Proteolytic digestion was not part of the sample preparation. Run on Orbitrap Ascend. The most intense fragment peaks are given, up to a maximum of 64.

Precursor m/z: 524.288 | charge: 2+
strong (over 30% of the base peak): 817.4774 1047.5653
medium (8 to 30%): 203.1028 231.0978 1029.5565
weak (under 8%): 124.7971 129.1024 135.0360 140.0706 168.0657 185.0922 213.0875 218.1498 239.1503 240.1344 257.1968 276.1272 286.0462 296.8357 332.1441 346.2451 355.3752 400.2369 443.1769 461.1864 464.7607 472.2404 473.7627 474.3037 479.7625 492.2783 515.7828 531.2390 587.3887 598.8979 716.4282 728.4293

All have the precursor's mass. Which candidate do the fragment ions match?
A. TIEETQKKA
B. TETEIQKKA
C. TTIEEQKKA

TETEIQKKA, choice B.

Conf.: 0.99
Peak identities: 218.1498 y2 +KA; 346.2451 y3 +K; 474.3037 y4 +Q; 587.3887 y5 +I; 716.4282 y6 +E; 817.4774 y7 +T; 473.7627 y8^2 +E; 231.0978 b2 +TE; 332.1441 b3 +T; 461.1864 b4 +E; 479.7625 b8^2; 400.2369 y7-H2O^2; 464.7607 y8-H2O^2; 213.0875 b2-H2O; 443.1769 b4-H2O; 203.1028 a2; 1047.5653 precursor; 257.1968 internal KK; 472.2404 internal TEIQ